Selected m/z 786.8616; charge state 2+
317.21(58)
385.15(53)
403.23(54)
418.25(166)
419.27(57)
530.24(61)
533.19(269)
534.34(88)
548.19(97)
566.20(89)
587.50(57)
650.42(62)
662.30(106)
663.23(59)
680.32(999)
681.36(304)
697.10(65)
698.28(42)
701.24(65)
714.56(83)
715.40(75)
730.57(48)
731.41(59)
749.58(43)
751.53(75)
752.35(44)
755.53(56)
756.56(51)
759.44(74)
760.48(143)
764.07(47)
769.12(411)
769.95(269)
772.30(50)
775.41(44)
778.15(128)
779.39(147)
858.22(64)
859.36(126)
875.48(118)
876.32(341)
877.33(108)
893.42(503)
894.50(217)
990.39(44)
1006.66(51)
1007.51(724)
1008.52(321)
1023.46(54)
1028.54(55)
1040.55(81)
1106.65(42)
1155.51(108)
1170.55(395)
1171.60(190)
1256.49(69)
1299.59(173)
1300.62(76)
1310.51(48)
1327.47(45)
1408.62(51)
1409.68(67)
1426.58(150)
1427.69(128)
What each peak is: y3 +AVK = 317.21, y4 +T = 418.25, y5 +D = 533.19, y6 +F = 680.32, y7 +V = 779.39, y8 +N = 893.42, y9 +N = 1007.51, y10 +Y = 1170.55, y11 +E = 1299.59, y11^2+ = 650.42, b4 = 403.23, b5 +Y = 566.20, b9 = 1040.55, b10 +D = 1155.51, b11 +T = 1256.49, b12 +A = 1327.47, b13 +V = 1426.58, y8-H2O = 875.48, y9-NH3 = 990.39, b4-H2O = 385.15, b5-H2O = 548.19, b8-NH3 = 876.32, b9-NH3 = 1023.46, b12-NH3 = 1310.51, b13-H2O = 1408.62, b13-NH3 = 1409.68, y6-H2O or b6-H2O = 662.30, precursor-H2O^2+ = 778.15, y4 isotope = 419.27, y5 isotope = 534.34, y6 isotope = 681.36, b8-NH3 isotope = 877.33, y8 isotope = 894.50, y9 isotope = 1008.52, y10 isotope = 1171.60, y11 isotope = 1300.62, b13 isotope = 1427.69
Putative IDs:
* GSEEYNNVFDTAVK | 0.99
Modifications: none | Bond coverage: 11 of 13 | Order not shown by the fragments: G1-E3

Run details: Protein cleavage by trypsin. The fragmentation method was CID, and the measurements were made on LTQ Orbitrap Velos. Fragment tolerance: 0.5 m/z.